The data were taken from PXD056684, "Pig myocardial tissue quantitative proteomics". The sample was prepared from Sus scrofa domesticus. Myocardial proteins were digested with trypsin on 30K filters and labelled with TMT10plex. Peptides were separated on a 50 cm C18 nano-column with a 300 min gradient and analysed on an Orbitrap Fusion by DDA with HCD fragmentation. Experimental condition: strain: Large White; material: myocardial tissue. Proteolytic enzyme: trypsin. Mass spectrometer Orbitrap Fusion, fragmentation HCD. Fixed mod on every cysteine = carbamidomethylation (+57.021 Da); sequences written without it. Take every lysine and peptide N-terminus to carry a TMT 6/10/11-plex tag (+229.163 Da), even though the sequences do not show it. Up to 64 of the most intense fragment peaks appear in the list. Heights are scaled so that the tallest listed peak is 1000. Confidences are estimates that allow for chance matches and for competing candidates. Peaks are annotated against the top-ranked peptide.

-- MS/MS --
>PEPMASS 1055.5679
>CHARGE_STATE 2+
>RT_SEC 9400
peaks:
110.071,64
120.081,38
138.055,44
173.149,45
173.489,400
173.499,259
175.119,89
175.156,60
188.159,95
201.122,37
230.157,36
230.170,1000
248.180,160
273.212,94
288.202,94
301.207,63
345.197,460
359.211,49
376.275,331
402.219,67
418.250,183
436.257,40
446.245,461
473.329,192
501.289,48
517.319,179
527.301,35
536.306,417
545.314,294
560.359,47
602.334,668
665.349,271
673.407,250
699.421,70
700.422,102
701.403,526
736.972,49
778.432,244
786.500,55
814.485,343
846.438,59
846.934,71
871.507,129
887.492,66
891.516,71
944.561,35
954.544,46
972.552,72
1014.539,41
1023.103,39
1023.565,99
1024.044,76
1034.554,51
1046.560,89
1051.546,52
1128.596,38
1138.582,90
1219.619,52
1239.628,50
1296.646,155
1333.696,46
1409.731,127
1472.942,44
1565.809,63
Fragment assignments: y1 +K 376.275 | y2 +C 536.306 | y3 +E 665.349 | y4 +L 778.432 | y5 +I 891.516 | y6 +C 1051.546 | y7 +S 1138.582 | y8 +T 1239.628 | y9 +G 1296.646 | y10 +L 1409.731 | y12 +GV 1565.809 | b1 +D 345.197 | b2 +T 446.245 | b3 +V 545.314 | b4 +G 602.334 | b5 +V 701.403 | b6 +L 814.485 | b7 +G 871.507 | b8 +T 972.552 | b10 +SC 1219.619 | b3-18 527.301 | b8-18 954.544 | a2 418.250 | a3 517.319 | a5 673.407 | a8 944.561 | parent-18^2+ 1046.560 | internal-TV 201.122 | intact tag 230.170
Best match: DTVGVLGTSCILECK
Probability: 99%
Modified residues: only the fixed ones
Molecular formula: C84[13C]8H158N20[15N]2O29S2
Precursor error: -0.1 ppm
Intensity explained: 70%
Observed mass: 2109.121 Da